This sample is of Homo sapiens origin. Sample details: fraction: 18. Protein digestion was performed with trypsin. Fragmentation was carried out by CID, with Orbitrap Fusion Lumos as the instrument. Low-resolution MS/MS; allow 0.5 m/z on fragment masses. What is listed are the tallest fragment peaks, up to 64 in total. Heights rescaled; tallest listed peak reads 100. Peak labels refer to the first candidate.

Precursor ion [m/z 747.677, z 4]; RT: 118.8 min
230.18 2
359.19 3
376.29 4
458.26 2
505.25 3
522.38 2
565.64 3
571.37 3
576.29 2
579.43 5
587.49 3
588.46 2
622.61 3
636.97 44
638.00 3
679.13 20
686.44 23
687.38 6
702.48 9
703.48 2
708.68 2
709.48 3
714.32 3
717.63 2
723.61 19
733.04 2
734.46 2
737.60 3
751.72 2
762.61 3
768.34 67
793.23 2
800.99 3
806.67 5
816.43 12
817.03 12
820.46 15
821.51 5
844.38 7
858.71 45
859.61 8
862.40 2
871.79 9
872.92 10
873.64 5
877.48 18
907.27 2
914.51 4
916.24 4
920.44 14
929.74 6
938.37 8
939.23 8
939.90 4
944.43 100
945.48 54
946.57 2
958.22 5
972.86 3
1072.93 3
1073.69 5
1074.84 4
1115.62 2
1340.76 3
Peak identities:
- y1, 376.29
- b2, 458.26
- y2, 505.25
- b5 2+, 522.38
- b3, 571.37
- y3, 576.29
- b6 2+, 579.43
- y9 2+, 622.61
- b7 2+, 636.97
- y10 2+, 679.13
- b4, 686.44
- b4 iso1, 687.38
- b8 2+, 702.48
- y4, 723.61
- y16 3+, 768.34
- y12 2+, 793.23
- b10 2+, 816.43
- y5, 820.46
- y5 iso1, 821.51
- y13 2+, 858.71
- b19 3+ or y19-NH3 3+, 871.79
- b11 2+, 872.92
- y19 3+, 877.48
- y14 2+, 916.24
- b12-H2O 2+, 920.44
- b12 2+, 929.74
- b13 2+, 958.22
- y7, 1073.69
- y7 iso1, 1074.84
Candidate sequences:
* [+229.1629]-EVLDK[+229.1629]NDMVELLGPRPFAEK[+229.1629] | 99%
PTMs: a TMT 6/10/11-plex tag on the N-terminus, a TMT 6/10/11-plex tag on K5 and a TMT 6/10/11-plex tag on K20
Chemical formula: C126[13C]12H226N29[15N]3O38S
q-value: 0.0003
Protein match: Mitochondrial inner membrane m-AAA protease component AFG3L2 (AFG3L2, Q9Y4W6)